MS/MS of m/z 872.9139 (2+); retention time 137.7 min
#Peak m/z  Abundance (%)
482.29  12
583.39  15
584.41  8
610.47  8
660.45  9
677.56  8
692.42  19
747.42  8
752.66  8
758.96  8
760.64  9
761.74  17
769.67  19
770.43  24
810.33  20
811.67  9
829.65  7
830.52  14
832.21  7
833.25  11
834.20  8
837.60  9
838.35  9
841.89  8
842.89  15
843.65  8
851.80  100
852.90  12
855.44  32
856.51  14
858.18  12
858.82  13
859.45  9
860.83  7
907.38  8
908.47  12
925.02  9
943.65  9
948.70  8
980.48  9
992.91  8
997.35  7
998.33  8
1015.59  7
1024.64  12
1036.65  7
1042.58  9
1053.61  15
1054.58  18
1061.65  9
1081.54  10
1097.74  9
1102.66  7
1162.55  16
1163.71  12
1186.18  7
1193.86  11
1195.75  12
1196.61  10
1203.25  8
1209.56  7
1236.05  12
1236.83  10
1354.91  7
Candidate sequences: {"(carb)-YLENEGWNITSFTK": "low, 40%"}
Fragment matches: y4 at 482.29; y5 at 583.39; y7 at 810.33; y9 at 1053.61; b5 at 692.42; b9 at 1162.55; y9-NH3 at 1036.65; b9 13C at 1163.71

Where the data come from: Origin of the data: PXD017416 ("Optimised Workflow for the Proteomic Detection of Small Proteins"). The sample originates from Bacillus subtilis subsp. subtilis str. 168. Sample details: strain: 168 trp+; material: cells; extract: Lys-C digest; method: LTQ Orbitrap Elite, CID. Dissociation method: CID. Expect fragment mass errors of up to 0.5 m/z.